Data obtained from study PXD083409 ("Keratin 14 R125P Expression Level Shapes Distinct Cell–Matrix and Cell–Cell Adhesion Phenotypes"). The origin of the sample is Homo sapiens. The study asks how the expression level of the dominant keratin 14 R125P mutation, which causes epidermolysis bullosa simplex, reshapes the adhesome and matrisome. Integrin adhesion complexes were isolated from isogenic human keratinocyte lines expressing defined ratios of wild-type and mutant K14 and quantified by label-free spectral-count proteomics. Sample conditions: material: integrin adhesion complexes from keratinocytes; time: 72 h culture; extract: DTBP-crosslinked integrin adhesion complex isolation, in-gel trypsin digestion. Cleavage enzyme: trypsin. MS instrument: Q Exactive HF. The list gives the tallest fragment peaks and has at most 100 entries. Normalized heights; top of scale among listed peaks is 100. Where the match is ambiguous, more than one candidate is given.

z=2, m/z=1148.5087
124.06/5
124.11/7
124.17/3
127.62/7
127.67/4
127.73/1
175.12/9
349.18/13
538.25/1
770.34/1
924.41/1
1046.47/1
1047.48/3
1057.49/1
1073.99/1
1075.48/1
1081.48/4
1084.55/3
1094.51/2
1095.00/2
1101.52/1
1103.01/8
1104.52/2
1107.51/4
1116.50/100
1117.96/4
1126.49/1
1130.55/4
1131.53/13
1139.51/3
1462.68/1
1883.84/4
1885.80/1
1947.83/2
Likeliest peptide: M[+15.9949]LSTAYEQSAQAAQQVSDSSR and a sodium ion in place of a proton (+21.982 Da), position not fixed by the fragments [40%]
Neutral mass: 2295.003 Da
Ions assigned:
| m/z | ion |
|---|---|
| 349.18 | y3 |
| 175.12 | y1 |
| 1883.84 | b18-CH4SO |
| 1139.51 | prec-H2O++ |
| 1947.83 | b18 |
| 1462.68 | y14 |
| 924.41 | y17++ |